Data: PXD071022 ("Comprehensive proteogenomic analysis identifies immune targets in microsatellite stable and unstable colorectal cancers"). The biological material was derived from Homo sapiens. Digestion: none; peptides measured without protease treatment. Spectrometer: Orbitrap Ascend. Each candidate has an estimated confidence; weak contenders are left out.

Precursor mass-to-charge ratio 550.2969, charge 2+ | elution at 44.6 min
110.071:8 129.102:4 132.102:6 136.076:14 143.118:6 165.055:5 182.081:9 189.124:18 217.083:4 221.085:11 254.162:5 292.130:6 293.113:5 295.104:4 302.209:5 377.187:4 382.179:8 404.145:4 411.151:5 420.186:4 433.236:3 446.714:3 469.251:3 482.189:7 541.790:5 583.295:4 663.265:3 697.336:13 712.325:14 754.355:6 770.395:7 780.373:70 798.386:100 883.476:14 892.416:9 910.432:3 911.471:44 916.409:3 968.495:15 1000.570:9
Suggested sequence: RPSQNNTIGL [0.99]
Modifications: none
Elemental formula: C45H78N16O16
Precursor mass error: +1.0 ppm
Bonds covered: 7 of 9
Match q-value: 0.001
Source protein: Integrator complex subunit 2 (INTS2, Q9H0H0)
Position in protein: 903-912
Protein's organism: Homo sapiens
Neutral mass: 1098.579 Da
Residues the ladder does not order: R1-P2, S3-Q4
Explained peaks: 798.386 -> b7; 780.373 -> b7-H2O; 911.471 -> b8; 189.124 -> y2; 968.495 -> b9; 883.476 -> a8; 697.336 -> b6; 770.395 -> a7; 132.102 -> y1; 541.790 -> p-NH3(2+); 254.162 -> b2; 302.209 -> y3; 583.295 -> b5; 469.251 -> b4